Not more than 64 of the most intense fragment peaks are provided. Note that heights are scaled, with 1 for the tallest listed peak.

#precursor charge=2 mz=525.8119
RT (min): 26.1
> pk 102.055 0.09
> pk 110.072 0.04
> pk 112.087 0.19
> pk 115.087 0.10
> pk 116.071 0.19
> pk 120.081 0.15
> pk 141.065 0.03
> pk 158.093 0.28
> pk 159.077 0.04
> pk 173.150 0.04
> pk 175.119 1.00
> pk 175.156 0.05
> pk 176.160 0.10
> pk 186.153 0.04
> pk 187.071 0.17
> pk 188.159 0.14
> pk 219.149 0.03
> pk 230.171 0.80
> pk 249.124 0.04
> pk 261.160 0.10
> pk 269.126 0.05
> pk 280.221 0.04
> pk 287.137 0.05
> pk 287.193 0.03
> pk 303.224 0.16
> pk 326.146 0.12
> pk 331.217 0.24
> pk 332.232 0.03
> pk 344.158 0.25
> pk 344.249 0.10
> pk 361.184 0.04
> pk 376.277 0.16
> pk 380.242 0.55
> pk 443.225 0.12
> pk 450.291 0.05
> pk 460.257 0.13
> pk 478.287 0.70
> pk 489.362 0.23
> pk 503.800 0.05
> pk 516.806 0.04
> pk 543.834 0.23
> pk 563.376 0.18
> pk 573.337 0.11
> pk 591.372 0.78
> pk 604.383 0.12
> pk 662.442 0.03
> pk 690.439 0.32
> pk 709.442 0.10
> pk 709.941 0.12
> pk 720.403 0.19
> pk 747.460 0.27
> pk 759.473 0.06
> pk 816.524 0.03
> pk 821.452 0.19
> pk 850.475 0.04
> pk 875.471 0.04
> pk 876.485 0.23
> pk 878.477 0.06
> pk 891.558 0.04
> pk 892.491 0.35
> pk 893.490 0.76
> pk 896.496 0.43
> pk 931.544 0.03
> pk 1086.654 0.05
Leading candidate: (+229.16)-TFLVGER
Posterior probability: 99%
Next best: nothing close
Calculated mass: 1049.6072 Da
Mass error: +1.9 ppm
Backbone bonds with an ion: 6 of 6
Source protein: Elongation factor 1-gamma (EEF1G, P26641)
Location: 150-156
Order taken from the database: none
Peak assignments:
mz,ion
102.055,E immonium
112.087,R-NH3 immonium
120.081,F immonium
158.093,y1-NH3
159.077,internal-GE-CO
175.119,y1
187.071,internal-GE
230.171,intact tag
261.160,internal-FL
287.137,y2-NH3
303.224,a1
331.217,b1
344.158,y3-NH3
361.184,y3
443.225,y4-NH3
450.291,a2
460.257,y4
478.287,b2
516.806,p-H2O++
563.376,a3
573.337,y5
591.372,b3
662.442,a4
690.439,b4
720.403,y6
747.460,b5

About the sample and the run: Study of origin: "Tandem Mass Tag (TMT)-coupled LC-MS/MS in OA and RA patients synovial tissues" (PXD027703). The analysed material came from Homo sapiens. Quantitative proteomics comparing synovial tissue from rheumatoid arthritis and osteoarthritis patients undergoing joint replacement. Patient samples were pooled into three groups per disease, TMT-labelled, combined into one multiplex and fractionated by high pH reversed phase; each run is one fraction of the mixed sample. Experimental condition: run type: fraction series; material: synovial tissue; mixed groups: rheumatoid arthritis pools and osteoarthritis pools; extract: high pH reversed-phase peptide fraction. Digestion enzyme: trypsin. Precursors were fragmented using HCD; instrument: Q Exactive.